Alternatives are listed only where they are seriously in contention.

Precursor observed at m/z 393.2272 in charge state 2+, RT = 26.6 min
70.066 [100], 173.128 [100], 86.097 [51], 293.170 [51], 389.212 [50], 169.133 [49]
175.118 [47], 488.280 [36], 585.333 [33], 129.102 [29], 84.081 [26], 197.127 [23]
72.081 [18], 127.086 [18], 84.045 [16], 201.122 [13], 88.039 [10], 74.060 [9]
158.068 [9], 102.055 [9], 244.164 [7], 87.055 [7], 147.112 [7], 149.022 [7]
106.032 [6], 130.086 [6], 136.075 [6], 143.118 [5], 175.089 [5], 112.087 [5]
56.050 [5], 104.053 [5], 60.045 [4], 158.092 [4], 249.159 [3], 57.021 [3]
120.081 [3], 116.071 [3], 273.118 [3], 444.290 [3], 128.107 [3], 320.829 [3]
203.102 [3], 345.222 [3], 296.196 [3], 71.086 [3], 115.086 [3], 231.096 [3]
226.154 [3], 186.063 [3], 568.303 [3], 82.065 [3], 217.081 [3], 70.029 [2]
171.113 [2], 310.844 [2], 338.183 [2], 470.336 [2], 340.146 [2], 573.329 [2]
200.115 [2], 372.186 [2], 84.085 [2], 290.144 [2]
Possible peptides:
  SLPVVDR, probability 99%
Mods: none
Precursor error: -5.7 ppm
Matched intensity: 71%
Bond coverage: 5 of 6
Protein match: Putative (Glutamate-ammonia-ligase) adenylyltransferase, subunit A (Modular protein) (NITMOv2_1289, A0A0K2GAU2)
Observed mass: 784.440 Da
Marked peaks: 175.118 y1 | 290.144 y2 | 389.212 y3 | 488.280 y4 | 585.333 y5 | 293.170 y5++ | 201.122 b2 | 158.092 y1-NH3 | 273.118 y2-NH3 | 372.186 y3-NH3 | 568.303 y5-NH3 | 60.045 a1 | 173.128 a2 | 169.133 internal-PV-CO | 197.127 internal-PV | 296.196 internal-PVV | 70.066 imm. P | 72.081 imm. V | 86.097 imm. L/I | 88.039 imm. D | 112.087 imm. R-NH3

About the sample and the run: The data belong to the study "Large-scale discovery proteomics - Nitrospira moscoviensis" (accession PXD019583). Species sampled: Nitrospira moscoviensis. The sample: run type: fraction series; strain: M-1; genome: NZ_CP011801.1; material: cells; medium: NOB mineral salts medium with nitrite; setting: membrane bioreactor, steady state; extract: soluble protein fraction, high pH reversed-phase fractionated; fraction: high pH fraction 2. Peptides were produced with trypsin as the protease. Mass spectrometer: Q Exactive.